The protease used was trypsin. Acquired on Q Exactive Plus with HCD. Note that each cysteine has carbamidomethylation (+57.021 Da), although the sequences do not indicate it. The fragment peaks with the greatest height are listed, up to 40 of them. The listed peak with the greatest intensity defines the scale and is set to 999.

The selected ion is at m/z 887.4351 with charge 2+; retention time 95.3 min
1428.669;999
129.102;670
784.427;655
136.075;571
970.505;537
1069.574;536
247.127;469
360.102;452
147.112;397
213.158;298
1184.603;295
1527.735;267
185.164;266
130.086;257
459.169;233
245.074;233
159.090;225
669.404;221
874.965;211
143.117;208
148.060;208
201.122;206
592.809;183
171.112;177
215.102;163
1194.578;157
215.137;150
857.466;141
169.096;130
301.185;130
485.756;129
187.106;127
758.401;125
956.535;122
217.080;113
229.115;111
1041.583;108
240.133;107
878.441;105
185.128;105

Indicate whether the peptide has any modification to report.
Negative.

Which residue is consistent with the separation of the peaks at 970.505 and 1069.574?
A difference of 99.069 is observed; it matches valine (V), residue mass 99.068.

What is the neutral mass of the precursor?
Result 1772.856 Da; calc: (m/z − 1.00728) × 2.

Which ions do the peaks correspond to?
148.060 = y1; 247.127 = y2; 171.112 = b2; 669.404 = b6; 784.427 = b7; 970.505 = b8; 485.756 = b8^2+; 1069.574 = b9; 1184.603 = b10; 592.809 = b10^2+; 1428.669 = b12; 1527.735 = b13; 229.115 = y2-H2O; 143.117 = a2; 1041.583 = a9; 187.106 = internal-VD-CO; 215.102 = internal-VD; 215.137 = internal-TL; 217.080 = internal-DE-CO; 245.074 = internal-DE; 360.102 = internal-DED; 459.169 = internal-VDED; 159.090 = immonium W

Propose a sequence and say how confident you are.
1) AVQRTLDWVDEDVVE, 0.99

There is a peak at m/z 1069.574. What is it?
m/z 1069.574, ion b9, the first 9 residues (AVQRTLDWV), charge 1+.

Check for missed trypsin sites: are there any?
1, namely after R4.